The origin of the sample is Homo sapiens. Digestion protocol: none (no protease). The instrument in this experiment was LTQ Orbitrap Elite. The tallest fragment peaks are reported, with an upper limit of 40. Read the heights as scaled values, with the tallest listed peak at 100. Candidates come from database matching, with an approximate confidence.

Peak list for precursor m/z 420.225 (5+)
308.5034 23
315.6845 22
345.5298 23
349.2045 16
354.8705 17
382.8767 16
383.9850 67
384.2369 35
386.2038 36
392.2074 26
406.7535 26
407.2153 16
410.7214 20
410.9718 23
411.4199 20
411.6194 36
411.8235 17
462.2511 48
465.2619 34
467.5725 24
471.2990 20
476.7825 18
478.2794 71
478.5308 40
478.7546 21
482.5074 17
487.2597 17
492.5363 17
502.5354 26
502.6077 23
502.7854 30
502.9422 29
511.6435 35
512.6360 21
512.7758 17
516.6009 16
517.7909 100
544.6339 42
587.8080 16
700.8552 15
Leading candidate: SVRKESKEETPEVTKVNH 60%; another sequence or form 40%
Identified fragments:
308.5034 23 y8^3
315.6845 22 unknown
345.5298 23 unknown
349.2045 16 y6^2
354.8705 17 unknown
382.8767 16 unknown
383.9850 67 unknown
384.2369 35 unknown
386.2038 36 unknown
392.2074 26 b10^3
406.7535 26 unknown
407.2153 16 unknown
410.7214 20 unknown
410.9718 23 unknown
411.4199 20 unknown
411.6194 36 unknown
411.8235 17 unknown
462.2511 48 y8^2
465.2619 34 unknown
467.5725 24 b12^3
471.2990 20 unknown
476.7825 18 unknown
478.2794 71 unknown
478.5308 40 unknown
478.7546 21 unknown
482.5074 17 unknown
487.2597 17 unknown
492.5363 17 unknown
502.5354 26 unknown
502.6077 23 unknown
502.7854 30 unknown
502.9422 29 unknown
511.6435 35 unknown
512.6360 21 unknown
512.7758 17 y9^2
516.6009 16 unknown
517.7909 100 unknown
544.6339 42 unknown
587.8080 16 b10^2
700.8552 15 b12^2